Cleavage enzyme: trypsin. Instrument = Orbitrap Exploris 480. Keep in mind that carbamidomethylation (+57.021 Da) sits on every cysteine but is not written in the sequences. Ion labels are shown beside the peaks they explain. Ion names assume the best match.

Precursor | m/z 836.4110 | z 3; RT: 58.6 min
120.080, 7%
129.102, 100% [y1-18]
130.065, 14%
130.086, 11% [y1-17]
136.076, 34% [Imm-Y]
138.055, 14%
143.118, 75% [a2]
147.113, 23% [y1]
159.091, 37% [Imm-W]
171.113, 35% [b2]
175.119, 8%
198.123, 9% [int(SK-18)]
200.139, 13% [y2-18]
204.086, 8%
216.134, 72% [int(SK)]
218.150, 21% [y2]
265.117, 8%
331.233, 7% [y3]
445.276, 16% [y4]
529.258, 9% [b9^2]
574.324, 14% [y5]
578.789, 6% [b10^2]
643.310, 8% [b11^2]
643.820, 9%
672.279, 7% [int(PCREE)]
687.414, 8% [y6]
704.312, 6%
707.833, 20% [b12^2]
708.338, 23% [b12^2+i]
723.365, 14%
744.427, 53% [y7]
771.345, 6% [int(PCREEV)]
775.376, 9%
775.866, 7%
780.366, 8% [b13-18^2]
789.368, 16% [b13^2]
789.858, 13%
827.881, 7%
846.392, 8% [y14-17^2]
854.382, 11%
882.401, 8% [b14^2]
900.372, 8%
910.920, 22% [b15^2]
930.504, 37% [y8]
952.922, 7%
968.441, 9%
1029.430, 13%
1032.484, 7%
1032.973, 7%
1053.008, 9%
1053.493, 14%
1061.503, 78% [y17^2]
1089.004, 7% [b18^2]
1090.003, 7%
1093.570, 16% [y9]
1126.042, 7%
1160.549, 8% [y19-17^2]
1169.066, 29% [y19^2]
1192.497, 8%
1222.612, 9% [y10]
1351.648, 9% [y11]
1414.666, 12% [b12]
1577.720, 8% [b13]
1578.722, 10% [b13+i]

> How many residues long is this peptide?
A total of 21 residues.

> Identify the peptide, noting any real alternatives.
AVSKPCREEVEEYWGIENLAK
Posterior probability: 0.99
Runners-up: -

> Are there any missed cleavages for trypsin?
The number of missed sites is 1: after R7.

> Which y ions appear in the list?
y1, y2, y3, y4, y5, y6, y7, y8, y9, y10, y11, y17 and y19.

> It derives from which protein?
Complement component C8 beta chain (A0A8P4GIN7), residues 539 to 559 (other genes whose proteins hold it: 3).

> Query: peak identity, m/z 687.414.
The ion y6 accounts for m/z 687.414: the last 6 residues (IENLAK), charge 1+.